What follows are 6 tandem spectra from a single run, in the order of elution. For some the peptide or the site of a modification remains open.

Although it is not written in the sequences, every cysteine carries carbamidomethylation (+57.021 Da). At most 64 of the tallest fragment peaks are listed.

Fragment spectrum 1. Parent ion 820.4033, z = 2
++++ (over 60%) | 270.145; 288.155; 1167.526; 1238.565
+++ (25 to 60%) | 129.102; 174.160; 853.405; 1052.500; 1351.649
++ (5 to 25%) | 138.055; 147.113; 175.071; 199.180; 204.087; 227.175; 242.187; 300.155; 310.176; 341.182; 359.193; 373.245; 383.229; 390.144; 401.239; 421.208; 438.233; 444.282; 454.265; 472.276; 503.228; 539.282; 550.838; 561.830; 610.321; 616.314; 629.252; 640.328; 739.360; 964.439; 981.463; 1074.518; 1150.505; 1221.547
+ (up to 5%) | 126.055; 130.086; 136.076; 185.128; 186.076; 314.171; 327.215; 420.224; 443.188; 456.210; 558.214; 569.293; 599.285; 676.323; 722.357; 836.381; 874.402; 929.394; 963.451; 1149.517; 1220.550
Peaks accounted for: y11 1238.565, b3-H2O 270.145, y10 1167.526, b3 288.155, y1-H2O 129.102, y9 1052.500, y7 853.405, y12 1351.649, y4 539.282, y8 981.463, b4 401.239, y5 610.321, y2 310.176, y8-NH3 964.439, y6 739.360, y1 147.113, y11-NH3 1221.547, internal II-CO 199.180, y3 438.233, a4 373.245, b2 175.071, b5-H2O 454.265, internal IAD 300.155, y3-NH3 421.208, b5 472.276, y10-NH3 1150.505, internal II 227.175, a5 444.282, b7-H2O 640.328, b4-H2O 383.229, y11-H2O 1220.550, y10-H2O 1149.517, y8-H2O 963.451, b6-H2O 569.293, y3-H2O 420.224, y1-NH3 130.086, internal IA 185.128, y12^2 676.323, internal AQNE 443.188, y7-NH3 836.381, imm Y 136.076
Putative peptide: SSIIADAQNEATQYK isolated at M+1 (high)
Monoisotopic mass: 1637.7897 Da
Explained intensity: 81%
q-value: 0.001

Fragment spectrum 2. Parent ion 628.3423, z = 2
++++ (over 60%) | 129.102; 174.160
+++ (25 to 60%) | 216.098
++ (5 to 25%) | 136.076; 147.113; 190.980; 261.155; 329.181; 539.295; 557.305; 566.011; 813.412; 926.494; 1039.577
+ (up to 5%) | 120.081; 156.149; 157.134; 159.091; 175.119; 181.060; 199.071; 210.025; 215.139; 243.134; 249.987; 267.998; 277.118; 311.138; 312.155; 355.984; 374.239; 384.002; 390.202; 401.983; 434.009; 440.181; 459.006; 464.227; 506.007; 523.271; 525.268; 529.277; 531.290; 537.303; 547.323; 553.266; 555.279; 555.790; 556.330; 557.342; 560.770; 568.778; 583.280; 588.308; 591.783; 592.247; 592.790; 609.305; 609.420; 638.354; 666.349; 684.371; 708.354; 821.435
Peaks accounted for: y1-H2O 129.102, b2 216.098, y7 926.494, b3 329.181, y8 1039.577, y2 261.155, y6 813.412, y1 147.113, imm Y 136.076, y3 374.239, y5 684.371, imm F 120.081, internal LEF 390.202, internal LEFY 553.266, y4 537.303, b2-NH3 199.071, internal EFY 440.181, b3-NH3 312.155
Putative peptide: SQILEFYINK isolated at M+1 (high)
Monoisotopic mass: 1253.6656 Da
Explained intensity: 42%
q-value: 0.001

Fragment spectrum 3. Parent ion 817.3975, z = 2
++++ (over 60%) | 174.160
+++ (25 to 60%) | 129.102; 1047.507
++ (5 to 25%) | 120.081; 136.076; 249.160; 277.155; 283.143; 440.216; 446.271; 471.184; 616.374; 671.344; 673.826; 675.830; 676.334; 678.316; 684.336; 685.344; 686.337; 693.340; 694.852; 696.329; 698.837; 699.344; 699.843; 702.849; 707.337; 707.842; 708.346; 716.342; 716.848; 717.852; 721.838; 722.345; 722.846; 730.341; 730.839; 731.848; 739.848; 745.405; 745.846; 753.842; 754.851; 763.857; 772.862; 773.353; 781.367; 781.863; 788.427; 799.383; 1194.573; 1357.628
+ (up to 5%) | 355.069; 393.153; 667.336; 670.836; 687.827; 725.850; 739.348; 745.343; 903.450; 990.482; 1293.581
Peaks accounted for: y11 1047.507, b2 277.155, imm Y 136.076, y12 1194.573, a2 249.160, y8 788.427, y6 616.374, y13 1357.628, b3 440.216, imm F 120.081, y10 990.482, y9 903.450
Putative peptide: LYYFGSN[Deamidated]GDAISGLR (high)
Monoisotopic mass: 1632.7784 Da
Explained intensity: 19%
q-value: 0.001

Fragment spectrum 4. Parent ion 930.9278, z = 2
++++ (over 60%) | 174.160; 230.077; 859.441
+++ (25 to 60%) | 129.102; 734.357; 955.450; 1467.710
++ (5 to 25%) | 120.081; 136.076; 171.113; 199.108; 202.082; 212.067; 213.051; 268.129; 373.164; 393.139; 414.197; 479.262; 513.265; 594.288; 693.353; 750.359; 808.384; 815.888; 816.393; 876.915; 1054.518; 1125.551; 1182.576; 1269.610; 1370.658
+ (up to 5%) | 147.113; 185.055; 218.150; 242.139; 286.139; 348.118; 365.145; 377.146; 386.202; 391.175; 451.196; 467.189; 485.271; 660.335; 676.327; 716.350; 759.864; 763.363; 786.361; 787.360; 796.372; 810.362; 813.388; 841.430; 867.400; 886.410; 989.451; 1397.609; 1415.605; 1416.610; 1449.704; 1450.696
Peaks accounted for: b2 230.077, y14 1467.710, y1-H2O 129.102, y8 955.450, y14^2 734.357, y12 1269.610, y9 1054.518, y11 1182.576, imm Y 136.076, y7 808.384, y13 1370.658, y4 479.262, y15^2 M+1 816.393, b3 393.139, y5 594.288, y6 693.353, y15^2 815.888, internal PTSGA 414.197, internal AV 171.113, internal PTSGAV 513.265, imm F 120.081, y10 1125.551, internal PT 199.108, b2-NH3 213.051, b2-H2O 212.067, a2 202.082, internal PTS-H2O 268.129, y1 147.113, y14-NH3 1450.696, y2 218.150, a3 365.145, internal PTS 286.139, y14-H2O 1449.704, y6-NH3 676.327, internal DNF 377.146
Putative peptide: DNYPTSGAVFDVDNFAK isolated at M+1 (high)
Monoisotopic mass: 1858.8374 Da
Explained intensity: 61%
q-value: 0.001

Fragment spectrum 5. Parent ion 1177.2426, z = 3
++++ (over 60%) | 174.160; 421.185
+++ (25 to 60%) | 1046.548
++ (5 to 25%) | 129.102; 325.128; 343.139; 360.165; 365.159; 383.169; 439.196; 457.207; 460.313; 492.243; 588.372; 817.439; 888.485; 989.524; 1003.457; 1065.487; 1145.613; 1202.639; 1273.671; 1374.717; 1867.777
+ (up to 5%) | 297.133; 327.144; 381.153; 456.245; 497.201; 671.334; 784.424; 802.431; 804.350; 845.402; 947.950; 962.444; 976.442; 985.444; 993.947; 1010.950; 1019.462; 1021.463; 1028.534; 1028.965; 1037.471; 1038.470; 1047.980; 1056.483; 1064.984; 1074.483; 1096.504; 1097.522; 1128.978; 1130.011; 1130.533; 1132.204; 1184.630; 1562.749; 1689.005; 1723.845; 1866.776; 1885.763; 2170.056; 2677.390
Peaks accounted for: y11 1046.548, y1-H2O 129.102, y13 1202.639, y8 817.439, y6 588.372, y9 888.485, y12 1145.613, y14 1273.671, y15 1374.717, y4 460.313, y10 989.524, y11-H2O 1028.534, b8 802.431, b8-H2O 784.424, y18 1723.845, b12-H2O 1130.533, b5-H2O 456.245, y13-H2O 1184.630, b7-H2O 671.334, b16 1562.749
Putative peptide: LSSSVSQLSDGSTELASGVADYTAGVGTANDGASLLK isolated at M+1 (fairly high)
Monoisotopic mass: 3527.7115 Da
Explained intensity: 29%
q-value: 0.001

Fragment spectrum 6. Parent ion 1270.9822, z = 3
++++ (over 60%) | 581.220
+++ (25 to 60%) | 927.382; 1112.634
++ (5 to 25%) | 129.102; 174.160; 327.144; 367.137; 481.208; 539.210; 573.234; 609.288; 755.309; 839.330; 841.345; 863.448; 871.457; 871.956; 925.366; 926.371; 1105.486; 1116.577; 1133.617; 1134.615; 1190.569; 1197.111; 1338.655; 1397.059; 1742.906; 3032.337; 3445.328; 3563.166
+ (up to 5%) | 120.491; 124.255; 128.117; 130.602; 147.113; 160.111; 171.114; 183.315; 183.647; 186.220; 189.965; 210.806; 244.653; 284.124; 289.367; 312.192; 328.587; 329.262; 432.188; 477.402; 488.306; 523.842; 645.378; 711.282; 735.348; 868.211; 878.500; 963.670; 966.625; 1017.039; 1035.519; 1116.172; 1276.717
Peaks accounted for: y11 1112.634, b11-NH3 1116.577, y17^2 M+1 871.956, y17^2 871.457, y1-H2O 129.102, y26^2 1338.655, y23^2 1197.111, b11 M+1 1134.615, b11 1133.617, b8 878.500, y4 488.306, y4^2 244.653, y1 147.113, y2^2 130.602
Putative peptide: LLPLTPENPGTPGEPIDPDNPNGPTYPAGTAVQDLIK isolated at M+2 (low)

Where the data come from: Conditions of this sample: organism: Lactiplantibacillus plantarum; strain: PCM 2675; material: extracellular vesicles; medium: MRS agar. The protein sample was treated with trypsin for digestion. Data were collected on Q Exactive HF.